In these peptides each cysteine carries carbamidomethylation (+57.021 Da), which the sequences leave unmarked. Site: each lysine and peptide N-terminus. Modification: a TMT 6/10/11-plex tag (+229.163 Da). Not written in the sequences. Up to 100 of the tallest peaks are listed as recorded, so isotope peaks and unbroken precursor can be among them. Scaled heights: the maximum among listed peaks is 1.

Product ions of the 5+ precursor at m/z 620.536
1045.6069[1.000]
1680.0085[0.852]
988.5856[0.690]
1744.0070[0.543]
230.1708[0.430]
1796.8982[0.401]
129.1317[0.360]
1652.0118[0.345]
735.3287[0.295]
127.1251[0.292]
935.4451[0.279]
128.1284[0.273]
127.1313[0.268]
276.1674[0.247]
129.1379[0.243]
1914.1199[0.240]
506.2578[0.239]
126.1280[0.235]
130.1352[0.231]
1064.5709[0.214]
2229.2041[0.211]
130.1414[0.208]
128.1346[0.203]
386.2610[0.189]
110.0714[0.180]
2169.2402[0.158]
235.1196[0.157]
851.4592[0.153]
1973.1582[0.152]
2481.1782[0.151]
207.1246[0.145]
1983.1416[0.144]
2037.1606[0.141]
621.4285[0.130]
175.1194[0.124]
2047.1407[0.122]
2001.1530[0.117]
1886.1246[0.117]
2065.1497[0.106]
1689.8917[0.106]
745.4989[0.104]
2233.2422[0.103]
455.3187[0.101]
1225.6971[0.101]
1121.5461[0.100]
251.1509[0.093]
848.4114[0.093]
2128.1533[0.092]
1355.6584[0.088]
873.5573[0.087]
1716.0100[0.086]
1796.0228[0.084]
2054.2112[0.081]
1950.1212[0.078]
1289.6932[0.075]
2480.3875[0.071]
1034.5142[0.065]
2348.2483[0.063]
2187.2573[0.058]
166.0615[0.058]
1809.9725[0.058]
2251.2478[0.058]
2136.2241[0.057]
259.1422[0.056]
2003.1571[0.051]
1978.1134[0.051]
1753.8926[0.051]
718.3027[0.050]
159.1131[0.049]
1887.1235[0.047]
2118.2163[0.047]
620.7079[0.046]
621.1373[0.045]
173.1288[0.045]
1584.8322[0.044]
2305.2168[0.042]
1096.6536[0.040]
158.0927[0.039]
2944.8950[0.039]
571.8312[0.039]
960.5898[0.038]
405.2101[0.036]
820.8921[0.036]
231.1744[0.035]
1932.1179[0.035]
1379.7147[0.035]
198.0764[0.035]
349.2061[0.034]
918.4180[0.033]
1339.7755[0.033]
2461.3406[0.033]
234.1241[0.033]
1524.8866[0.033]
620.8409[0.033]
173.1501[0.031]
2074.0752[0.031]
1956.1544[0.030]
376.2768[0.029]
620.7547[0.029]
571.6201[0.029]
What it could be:
  ASKQDGPM(ox)PKPHSVSLNDTETR (0.95)
PTMs: oxidation on M8
Theoretical neutral mass: 3097.6435 Da
Intensity explained: 71%
Bond coverage: 16 of 21
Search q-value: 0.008
Protein's organism: Homo sapiens
Residues whose order the peaks leave open: A1-K3, P9-K10, P11-H12, N17-D18
Ion assignments: b6 at 1045.6069 | b10-CH4SO at 1680.0085 | b5 at 988.5856 | b10 at 1744.0070 | tag ion at 230.1708 | tag reporter at 129.1317 | y6 at 735.3287 | tag reporter at 127.1251 | y8 at 935.4451 | tag reporter at 128.1284 | tag reporter at 127.1313 | y2 at 276.1674 | tag reporter at 129.1379 | b12-CH4SO at 1914.1199 | y4 at 506.2578 | tag reporter at 126.1280 | tag reporter at 130.1352 | tag reporter at 130.1414 | tag reporter at 128.1346 | immonium H at 110.0714 | PH internal at 235.1196 | PH-CO internal at 207.1246 | a13 at 2037.1606 | y1 at 175.1194 | b13-H2O at 2047.1407 | b13-CH4SO at 2001.1530 | b13 at 2065.1497 | b3 at 745.4989 | b15-H2O at 2233.2422 | PK internal at 455.3187 | b8-CH4SO at 1225.6971 | y10 at 1121.5461 | y7 at 848.4114 | y12 at 1355.6584 | b4 at 873.5573 | a10 at 1716.0100 | a12 at 1950.1212 | b8 at 1289.6932 | y9 at 1034.5142 | b15-CH4SO at 2187.2573 | y14 at 1809.9725 | b15 at 2251.2478 | y2-NH3 at 259.1422 | b12 at 1978.1134 | y6-NH3 at 718.3027 | y1-NH3 at 158.0927 | b7²⁺ at 571.8312 | a5 at 960.5898 | y3 at 405.2101 | tag ion isotope at 231.1744 | y8-NH3 at 918.4180 | b17-NH3 at 2461.3406

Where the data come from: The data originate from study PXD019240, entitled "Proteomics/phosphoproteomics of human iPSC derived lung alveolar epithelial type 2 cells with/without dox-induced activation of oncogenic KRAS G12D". The sample material stems from Homo sapiens. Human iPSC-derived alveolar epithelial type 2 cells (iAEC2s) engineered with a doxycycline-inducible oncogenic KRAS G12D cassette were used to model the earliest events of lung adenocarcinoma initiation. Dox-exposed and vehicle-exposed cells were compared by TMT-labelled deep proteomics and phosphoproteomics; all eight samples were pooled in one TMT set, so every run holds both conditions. Conditions of this sample: strain: iPSC line with NKX2-1 GFP and SFTPC tdTomato reporters; material: iPSC-derived alveolar epithelial type 2 cells; genotype: doxycycline-inducible KRAS G12D in AAVS1; extract: whole proteome; tmt mix: doxycycline vs vehicle. Peptides were produced with trypsin as the protease. These spectra were measured on Q Exactive HF-X. Note that fragments of known charge are reported as if singly charged.